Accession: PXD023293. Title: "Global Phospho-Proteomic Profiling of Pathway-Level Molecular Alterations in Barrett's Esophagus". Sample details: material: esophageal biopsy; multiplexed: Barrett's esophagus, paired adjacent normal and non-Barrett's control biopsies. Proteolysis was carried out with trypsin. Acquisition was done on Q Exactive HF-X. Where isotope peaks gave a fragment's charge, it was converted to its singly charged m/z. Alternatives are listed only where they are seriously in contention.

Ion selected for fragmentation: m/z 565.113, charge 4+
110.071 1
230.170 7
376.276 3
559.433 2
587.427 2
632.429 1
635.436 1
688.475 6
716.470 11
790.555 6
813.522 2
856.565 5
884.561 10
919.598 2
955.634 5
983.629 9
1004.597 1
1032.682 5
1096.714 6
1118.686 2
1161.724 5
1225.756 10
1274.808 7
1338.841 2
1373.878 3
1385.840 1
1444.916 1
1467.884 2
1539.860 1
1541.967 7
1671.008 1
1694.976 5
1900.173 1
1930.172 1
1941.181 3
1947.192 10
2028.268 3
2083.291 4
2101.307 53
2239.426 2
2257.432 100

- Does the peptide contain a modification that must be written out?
  Yes. Modification(s): a TMT 6/10/11-plex tag on the N-terminus, a TMT 6/10/11-plex tag on K1, a TMT 6/10/11-plex tag on K11 and a TMT 6/10/11-plex tag on K12.

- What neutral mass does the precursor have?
  (m/z − 1.00728) × 4 = 2256.423 Da.

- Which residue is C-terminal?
  Lysine, i.e. K.

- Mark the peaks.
  376.276 y1, 790.555 y3, 919.598 y4, 1032.682 y5, 1161.724 y6, 1274.808 y7, 1373.878 y8, 1444.916 y9, 1541.967 y10, 1671.008 y11, 587.427 b1, 716.470 b2, 813.522 b3, 884.561 b4, 983.629 b5, 1096.714 b6, 1225.756 b7, 1338.841 b8, 1467.884 b9, 559.433 a1, 688.475 a2, 856.565 a4, 955.634 a5, 2257.432 p, 230.170 tag ion

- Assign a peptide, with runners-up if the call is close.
  [TMT6plex]-K[TMT6plex]EPAVLELEGK[TMT6plex]K[TMT6plex]
Confidence: firm, 99%

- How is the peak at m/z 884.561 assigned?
  The ion observed at m/z 884.561 is b4. It represents the first 4 residues (KEPA), charge 1+.

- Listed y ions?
  y1, y3, y4, y5, y6, y7, y8, y9, y10 and y11.

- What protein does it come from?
  Adenylyl cyclase-associated protein 1 (CAP1, Q01518), residues 317 to 328.

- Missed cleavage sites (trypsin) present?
  The enzyme failed to cut after K1 and K11, giving a count of 2.